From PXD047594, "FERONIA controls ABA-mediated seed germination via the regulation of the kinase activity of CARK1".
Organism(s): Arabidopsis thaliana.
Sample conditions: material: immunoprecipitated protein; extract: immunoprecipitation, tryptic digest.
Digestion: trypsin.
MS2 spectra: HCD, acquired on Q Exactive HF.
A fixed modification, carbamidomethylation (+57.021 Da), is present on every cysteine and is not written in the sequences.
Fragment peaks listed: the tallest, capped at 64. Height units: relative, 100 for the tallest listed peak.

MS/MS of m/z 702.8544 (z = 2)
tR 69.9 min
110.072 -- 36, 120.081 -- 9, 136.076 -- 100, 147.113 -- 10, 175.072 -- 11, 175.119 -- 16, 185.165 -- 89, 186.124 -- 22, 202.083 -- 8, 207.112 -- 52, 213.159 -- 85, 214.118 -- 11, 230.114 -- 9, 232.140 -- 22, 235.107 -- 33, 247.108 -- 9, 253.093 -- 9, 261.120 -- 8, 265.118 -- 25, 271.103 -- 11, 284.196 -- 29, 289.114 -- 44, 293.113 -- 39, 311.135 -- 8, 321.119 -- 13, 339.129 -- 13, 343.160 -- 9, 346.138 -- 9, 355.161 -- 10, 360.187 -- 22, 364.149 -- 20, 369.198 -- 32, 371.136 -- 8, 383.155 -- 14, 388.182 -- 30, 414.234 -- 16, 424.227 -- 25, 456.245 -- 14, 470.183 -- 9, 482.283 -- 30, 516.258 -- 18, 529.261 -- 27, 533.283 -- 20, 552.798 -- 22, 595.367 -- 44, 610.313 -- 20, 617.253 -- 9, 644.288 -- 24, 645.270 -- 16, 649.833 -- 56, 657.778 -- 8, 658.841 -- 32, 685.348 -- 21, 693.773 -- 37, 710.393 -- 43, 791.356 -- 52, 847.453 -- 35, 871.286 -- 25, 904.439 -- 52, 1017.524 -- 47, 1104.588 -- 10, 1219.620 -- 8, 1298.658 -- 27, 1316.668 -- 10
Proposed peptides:
1. SSNVLLFDDD[-18.0106]VAK, 0.80
2. SSNVLLFDD[-18.0106]DVAK, 0.05
Observed mass: 1403.694 Da
Peak assignments under the best match:
imm(F): 120.081
y1: 147.113
b2: 175.072
a3: 261.120
b3-H2O: 271.103
b3: 289.114
a4: 360.187
int DD[-18.0106]VA: 383.155
b4: 388.182
y4: 414.234
y5: 529.261
y6: 644.288
y7: 791.356
y8: 904.439
y9: 1017.524